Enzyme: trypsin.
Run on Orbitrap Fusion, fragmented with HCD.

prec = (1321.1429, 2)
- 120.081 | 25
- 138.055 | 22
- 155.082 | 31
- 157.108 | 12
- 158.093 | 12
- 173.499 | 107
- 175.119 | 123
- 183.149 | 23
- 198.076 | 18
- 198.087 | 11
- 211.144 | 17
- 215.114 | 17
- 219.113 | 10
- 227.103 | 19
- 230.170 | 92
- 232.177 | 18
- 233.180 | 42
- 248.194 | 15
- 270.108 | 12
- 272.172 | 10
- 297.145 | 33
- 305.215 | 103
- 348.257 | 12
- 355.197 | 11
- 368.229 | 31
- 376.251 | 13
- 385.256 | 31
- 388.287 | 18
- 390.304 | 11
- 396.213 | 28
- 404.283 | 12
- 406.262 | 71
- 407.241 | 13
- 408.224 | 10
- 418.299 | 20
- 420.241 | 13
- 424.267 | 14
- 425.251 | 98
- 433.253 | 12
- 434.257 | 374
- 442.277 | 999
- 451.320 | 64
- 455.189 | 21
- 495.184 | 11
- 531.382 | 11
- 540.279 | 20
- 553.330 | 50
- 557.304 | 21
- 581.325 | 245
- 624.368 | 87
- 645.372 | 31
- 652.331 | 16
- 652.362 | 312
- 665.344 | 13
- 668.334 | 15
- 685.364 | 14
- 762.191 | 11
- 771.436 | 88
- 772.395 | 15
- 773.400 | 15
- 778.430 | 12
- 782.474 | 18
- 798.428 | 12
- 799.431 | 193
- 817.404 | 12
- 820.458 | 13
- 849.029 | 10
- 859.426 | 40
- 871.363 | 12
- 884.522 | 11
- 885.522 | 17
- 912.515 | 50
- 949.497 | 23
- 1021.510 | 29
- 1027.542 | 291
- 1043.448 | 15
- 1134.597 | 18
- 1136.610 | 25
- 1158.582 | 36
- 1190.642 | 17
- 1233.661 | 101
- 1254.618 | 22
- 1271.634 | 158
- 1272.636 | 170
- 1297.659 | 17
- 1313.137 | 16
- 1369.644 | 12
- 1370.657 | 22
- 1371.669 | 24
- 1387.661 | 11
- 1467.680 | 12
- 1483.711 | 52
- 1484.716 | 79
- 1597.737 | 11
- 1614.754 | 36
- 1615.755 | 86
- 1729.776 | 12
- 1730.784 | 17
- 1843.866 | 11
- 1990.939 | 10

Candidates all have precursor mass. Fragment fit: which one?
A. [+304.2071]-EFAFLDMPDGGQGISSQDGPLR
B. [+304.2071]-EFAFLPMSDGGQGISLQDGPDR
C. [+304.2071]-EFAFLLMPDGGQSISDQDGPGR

Selected: A, [+304.2071]-EFAFLDMPDGGQGISSQDGPLR.

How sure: 0.99
Peaks accounted for: imm. F = 120.081, int GP = 155.082, y1-H2O = 157.108, y1-NH3 = 158.093, y1 = 175.119, int PL-CO = 183.149, int PL = 211.144, int FA = 219.113, int PDG = 270.108, whole tag = 305.215, y3-NH3 = 368.229, y3 = 385.256, a1 = 406.262, y4-H2O = 424.267, y4-NH3 = 425.251, b1 = 434.257, y4 = 442.277, int PDGGQ = 455.189, y5-NH3 = 540.279, a2 = 553.330, y5 = 557.304, b2 = 581.325, a3 = 624.368, b3 = 652.362, y6-NH3 = 668.334, y6 = 685.364, a4 = 771.436, y7 = 772.395, b4 = 799.431, y8 = 859.426, a5 = 884.522, b5 = 912.515, b6 = 1027.542, b7 = 1158.582, y13-NH3 = 1254.618, y13 = 1271.634, y13 isotope = 1272.636, y14-NH3 = 1369.644, b9 = 1370.657, b9 isotope = 1371.669, y15 = 1483.711, b11 = 1484.716, y16-NH3 = 1597.737, y16 = 1614.754, y17 = 1729.776, y17 isotope = 1730.784